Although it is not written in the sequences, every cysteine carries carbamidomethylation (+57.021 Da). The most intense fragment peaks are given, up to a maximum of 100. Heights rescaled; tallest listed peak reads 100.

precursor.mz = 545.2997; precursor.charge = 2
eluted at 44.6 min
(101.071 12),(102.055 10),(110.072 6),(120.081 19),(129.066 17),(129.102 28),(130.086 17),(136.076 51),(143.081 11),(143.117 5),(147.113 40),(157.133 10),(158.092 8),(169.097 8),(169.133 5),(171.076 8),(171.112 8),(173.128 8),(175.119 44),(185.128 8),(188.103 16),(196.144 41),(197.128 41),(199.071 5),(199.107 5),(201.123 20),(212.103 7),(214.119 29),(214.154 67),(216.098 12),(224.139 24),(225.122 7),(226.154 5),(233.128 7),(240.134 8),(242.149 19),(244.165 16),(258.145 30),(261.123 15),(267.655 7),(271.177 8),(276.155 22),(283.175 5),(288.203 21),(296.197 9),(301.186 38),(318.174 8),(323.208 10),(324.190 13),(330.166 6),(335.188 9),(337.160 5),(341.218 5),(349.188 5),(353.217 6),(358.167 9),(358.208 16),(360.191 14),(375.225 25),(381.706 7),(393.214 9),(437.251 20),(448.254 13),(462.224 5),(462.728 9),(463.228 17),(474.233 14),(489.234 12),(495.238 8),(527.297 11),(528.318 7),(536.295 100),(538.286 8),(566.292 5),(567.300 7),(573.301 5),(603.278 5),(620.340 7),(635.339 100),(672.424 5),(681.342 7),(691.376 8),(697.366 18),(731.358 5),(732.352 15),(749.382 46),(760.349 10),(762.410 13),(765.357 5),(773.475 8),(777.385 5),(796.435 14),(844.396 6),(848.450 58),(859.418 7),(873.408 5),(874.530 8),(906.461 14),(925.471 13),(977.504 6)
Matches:
  QIVNPYVEK: near certain
Formula: C50H80N12O15 | Monoisotopic mass: 1088.5866 Da | Share of listed intensity explained: 56% | Measured neutral mass: 1088.585 Da | Residues the ladder does not order: Q1-I2
Fragment assignments: {"y1": 147.11, "y2": 276.16, "y3": 375.23, "y4": 538.29, "y5": 635.34, "y5 2+": 318.17, "y6": 749.38, "y7": 848.45, "b2": 242.15, "b3": 341.22, "y1-H2O": 129.10, "y1-NH3": 130.09, "y2-H2O": 258.15, "y6-NH3": 732.35, "b2-H2O": 224.14, "b2-NH3": 225.12, "b3-H2O": 323.21, "b3-NH3": 324.19, "b4-H2O": 437.25, "b6-H2O": 697.37, "b7-H2O": 796.44, "b8-H2O": 925.47, "a1": 101.07, "a2": 214.15, "precursor-H2O 2+": 536.30, "internal NP": 212.10, "internal VN": 214.12, "internal PY-CO": 233.13, "internal PY": 261.12, "internal PYV": 360.19, "internal VNPY": 474.23, "internal PYVE": 489.23, "imm(E)": 102.06, "imm(Y)": 136.08}
Likely interfering peptide: IAGSAAATATTR, 2+, precursor 545.80. Ions: y1 175.12, b2 185.13, y4 448.25, y6 620.34, y7 691.38, y8 762.41, y10 906.46, y11 977.50

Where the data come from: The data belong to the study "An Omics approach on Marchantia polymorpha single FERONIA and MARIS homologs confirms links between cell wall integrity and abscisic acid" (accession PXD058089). The biological material was derived from Marchantia polymorpha. Sample conditions: run type: fraction series; material: thallus with rhizoids; pooled conditions: Tak-1, Tak-2, Mpfer-1, Mpmri-1; extract: strong cation exchange fractionation; fraction: SCX fraction 5. Peptides were generated by digestion with trypsin. Spectra were acquired by HCD fragmentation; the instrument was Q Exactive Plus.